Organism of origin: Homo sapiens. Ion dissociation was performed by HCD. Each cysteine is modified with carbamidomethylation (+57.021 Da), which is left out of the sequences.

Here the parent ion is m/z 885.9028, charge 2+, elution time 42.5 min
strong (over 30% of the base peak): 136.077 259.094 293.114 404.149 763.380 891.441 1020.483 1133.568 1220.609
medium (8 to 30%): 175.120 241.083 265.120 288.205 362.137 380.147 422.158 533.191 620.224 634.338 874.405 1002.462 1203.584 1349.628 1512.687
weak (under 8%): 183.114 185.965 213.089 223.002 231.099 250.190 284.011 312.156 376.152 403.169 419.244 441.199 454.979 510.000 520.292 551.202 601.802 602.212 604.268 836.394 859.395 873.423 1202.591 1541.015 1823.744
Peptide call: EEYESLEQENTMLR (99%)
Calculated monoisotopic mass: 1769.7778 Da
Cleavages seen: 12 of 13
Protein match: Basic leucine zipper transcriptional factor ATF-like 3 (BATF3, Q9NR55)
Protein's organism: Homo sapiens
Neutral mass: 1769.791 Da
Labelled peaks: 136.08: imm(Y), 175.12: y1, 231.10: a2, 241.08: b2-H2O, 259.09: b2, 265.12: int EY-CO, 288.21: y2, 293.11: int EY, 362.14: int YES-H2O, 380.15: int YES, 404.15: b3-H2O, 419.24: y3, 422.16: b3, 520.29: y4, 533.19: b4-H2O, 551.20: b4, 601.80: y10-H2O++, 620.22: b5-H2O, 634.34: y5, 763.38: y6, 873.42: y7-H2O, 874.41: y7-NH3, 891.44: y7, 1020.48: y8, 1133.57: y9, 1202.59: y10-H2O, 1203.58: y10-NH3, 1220.61: y10